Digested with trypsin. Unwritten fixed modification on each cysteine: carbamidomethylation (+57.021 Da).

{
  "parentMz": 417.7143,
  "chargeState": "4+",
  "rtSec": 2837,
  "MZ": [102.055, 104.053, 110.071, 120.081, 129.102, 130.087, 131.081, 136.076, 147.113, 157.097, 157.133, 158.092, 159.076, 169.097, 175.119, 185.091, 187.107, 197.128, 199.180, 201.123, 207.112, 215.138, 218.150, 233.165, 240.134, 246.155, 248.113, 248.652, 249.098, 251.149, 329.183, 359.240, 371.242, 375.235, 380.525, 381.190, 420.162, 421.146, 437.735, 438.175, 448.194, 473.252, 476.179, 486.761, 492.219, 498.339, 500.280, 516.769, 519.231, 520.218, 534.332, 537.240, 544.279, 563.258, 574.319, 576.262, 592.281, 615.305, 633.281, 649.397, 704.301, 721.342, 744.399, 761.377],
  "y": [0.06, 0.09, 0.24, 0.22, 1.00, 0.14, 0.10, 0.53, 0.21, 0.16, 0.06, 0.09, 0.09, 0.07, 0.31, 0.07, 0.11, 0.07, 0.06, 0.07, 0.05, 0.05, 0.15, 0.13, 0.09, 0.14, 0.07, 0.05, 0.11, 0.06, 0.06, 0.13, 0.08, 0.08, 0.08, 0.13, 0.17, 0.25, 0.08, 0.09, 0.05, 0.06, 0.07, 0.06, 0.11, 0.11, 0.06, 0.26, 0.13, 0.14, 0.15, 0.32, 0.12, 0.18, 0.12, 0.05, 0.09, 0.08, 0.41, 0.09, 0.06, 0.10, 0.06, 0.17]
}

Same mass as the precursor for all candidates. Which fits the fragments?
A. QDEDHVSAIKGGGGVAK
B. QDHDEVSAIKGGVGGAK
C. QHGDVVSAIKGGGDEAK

Option: C; peptide: QHGDVVSAIKGGGDEAK. Matched b and y ions by option: 3 for A, 3 for B and 11 for C.

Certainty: 99%
Interpreted peaks: immonium E (102.06); immonium H (110.07); y_1-18 (129.10); y_1-17 (130.09); y_1 (147.11); y_2-17 (201.12); y_2 (218.15); b_2-18 (248.11); b_2-17 (249.10); y_3-18 (329.18); y_8(2+) (381.19); b_4-18 (420.16); b_4-17 (421.15); y_9(2+) (437.74); b_4 (438.18); y_10(2+) (473.25); y_11(2+) (516.77); b_5-17 (520.22); b_5 (537.24); y_6 (576.26); y_7 (633.28); y_8 (761.38)